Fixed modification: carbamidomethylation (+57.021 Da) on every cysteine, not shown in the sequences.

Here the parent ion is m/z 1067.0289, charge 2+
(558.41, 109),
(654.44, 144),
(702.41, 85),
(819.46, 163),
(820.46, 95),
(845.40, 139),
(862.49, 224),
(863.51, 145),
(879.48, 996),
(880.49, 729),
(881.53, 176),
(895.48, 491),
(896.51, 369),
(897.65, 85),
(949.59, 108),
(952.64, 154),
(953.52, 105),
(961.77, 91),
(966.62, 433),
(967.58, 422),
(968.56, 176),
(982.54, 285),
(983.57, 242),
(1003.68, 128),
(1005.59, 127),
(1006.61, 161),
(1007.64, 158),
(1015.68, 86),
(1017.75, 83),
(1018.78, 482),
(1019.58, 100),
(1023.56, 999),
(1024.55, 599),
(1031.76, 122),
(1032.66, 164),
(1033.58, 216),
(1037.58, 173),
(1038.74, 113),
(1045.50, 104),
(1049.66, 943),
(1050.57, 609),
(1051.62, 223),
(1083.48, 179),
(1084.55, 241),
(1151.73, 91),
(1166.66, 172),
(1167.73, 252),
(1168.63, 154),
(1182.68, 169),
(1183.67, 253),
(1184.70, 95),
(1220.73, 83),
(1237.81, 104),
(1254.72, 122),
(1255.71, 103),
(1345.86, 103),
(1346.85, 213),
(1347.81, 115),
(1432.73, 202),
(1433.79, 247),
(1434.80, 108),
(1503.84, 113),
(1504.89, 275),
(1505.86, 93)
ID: none found
Neutral mass: 2132.043 Da

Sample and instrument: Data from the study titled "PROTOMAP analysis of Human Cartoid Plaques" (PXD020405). The sample was sourced from Homo sapiens. Proteins were cut into peptides with trypsin. Spectra were acquired by CID fragmentation. The fragment scans are low resolution (about ±0.5 m/z).